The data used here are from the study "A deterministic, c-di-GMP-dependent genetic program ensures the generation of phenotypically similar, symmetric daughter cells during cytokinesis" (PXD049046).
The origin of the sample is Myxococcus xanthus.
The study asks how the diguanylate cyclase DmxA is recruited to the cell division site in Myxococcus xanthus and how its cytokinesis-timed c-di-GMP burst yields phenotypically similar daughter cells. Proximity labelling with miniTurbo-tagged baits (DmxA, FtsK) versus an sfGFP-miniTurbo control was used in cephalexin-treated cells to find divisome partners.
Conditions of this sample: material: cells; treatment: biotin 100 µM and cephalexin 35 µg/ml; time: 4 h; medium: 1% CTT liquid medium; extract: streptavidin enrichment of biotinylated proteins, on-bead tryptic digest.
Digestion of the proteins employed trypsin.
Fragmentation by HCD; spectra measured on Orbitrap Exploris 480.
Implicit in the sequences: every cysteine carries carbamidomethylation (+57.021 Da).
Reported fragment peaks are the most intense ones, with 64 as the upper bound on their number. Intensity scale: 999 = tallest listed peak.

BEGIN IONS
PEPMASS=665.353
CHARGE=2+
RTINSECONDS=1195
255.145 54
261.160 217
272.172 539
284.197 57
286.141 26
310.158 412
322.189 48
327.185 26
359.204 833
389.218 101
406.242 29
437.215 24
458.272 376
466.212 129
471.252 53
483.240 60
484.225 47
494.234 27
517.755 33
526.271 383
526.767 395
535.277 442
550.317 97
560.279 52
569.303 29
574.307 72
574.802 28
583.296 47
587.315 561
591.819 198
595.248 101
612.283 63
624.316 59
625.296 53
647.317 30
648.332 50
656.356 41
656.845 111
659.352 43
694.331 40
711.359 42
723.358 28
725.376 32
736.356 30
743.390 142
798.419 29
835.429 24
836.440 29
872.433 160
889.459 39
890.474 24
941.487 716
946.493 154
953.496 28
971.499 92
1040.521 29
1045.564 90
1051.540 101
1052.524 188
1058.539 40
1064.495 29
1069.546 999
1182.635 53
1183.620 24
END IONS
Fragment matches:
y2 +PR 272.17
y3 +S 359.20
y4 +V 458.27
y5 +E 587.32
y6 +K[Biotin] 941.49
y6++ 471.25
y7 +Q 1069.55
y7++ 535.28
y8 +I 1182.64
y8++ 591.82
b2 +FI 261.16
b3 +Q 389.22
b4 +K[Biotin] 743.39
b5 +E 872.43
b6 +V 971.50
b7 +S 1058.54
y2-NH3 255.15
y5-H2O 569.30
y7-H2O 1051.54
y7-NH3 1052.52
y7-H2O++ 526.27
y7-NH3++ 526.77
b4-H2O 725.38
b6-H2O 953.50
b7-H2O 1040.52
p-NH3++ 656.85
int(K[Biotin]E-H2O) 466.21
int(QK[Biotin]) 483.24
int(K[Biotin]E) 484.23
int(QK[Biotin]E) 612.28
Call: FIQK[Biotin]EVSPR (90%)
Calculated mass: 1328.6911 Da
Matched intensity: 79%
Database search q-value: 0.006
Peptide ends: one end was not made by the enzyme
Stretches of unproven order: P8-R9